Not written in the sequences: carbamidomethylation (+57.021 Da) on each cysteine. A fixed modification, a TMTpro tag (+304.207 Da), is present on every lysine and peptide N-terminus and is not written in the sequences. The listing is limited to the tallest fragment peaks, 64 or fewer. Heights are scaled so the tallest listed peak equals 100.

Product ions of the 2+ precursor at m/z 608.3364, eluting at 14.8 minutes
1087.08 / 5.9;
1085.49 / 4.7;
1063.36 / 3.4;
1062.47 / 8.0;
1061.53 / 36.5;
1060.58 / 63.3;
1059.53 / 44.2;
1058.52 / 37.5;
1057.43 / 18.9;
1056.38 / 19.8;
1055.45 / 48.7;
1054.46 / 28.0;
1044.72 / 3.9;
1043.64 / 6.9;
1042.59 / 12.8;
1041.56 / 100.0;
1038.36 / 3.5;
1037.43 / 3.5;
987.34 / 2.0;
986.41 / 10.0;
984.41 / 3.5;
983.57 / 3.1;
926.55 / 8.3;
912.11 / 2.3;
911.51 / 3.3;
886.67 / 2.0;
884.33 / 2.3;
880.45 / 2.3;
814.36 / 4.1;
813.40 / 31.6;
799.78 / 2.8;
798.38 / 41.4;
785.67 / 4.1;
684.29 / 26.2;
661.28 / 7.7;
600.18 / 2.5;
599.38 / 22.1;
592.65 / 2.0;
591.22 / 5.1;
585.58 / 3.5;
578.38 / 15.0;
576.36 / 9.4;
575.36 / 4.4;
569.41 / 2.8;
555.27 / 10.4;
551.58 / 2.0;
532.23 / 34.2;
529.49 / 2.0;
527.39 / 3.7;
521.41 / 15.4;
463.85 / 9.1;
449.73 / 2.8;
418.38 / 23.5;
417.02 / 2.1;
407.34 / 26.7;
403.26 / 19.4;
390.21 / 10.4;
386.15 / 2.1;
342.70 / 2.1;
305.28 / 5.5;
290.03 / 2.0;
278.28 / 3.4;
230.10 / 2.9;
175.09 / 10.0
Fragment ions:
mz,ion
175.09,y1 +R
290.03,y2 +D
403.26,y3 +I
532.23,y4 +E
661.28,y5 +E
798.38,y6 +H
418.38,b1 +L
555.27,b2 +H
684.29,b3 +E
813.40,b4 +E
407.34,b4++
926.55,b5 +I
463.85,b5++
1041.56,b6 +D
521.41,b6++
386.15,y3-NH3
390.21,a1
527.39,a2
599.38,prec-H2O++
814.36,b4 13C
1042.59,b6 13C
Candidate: LHEEIDR
Conf.: very strong
Other candidates: n/a
Modified residues: only the fixed ones
Molecular formula: C46[13C]7H87N13[15N]2O17
Monoisotopic mass: 1214.6580 Da
Mass error: +0.2 ppm
Explained intensity: 49%
Cleavages seen: 6 of 6
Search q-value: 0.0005
Organism: Mus musculus
Measured neutral mass: 1214.658 Da

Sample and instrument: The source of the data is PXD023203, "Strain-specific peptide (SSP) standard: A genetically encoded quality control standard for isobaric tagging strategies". Source organism: Mus musculus. enzyme=trypsin. Acquisition: CID on Orbitrap Eclipse. The fragment scans are low resolution (about ±0.5 m/z).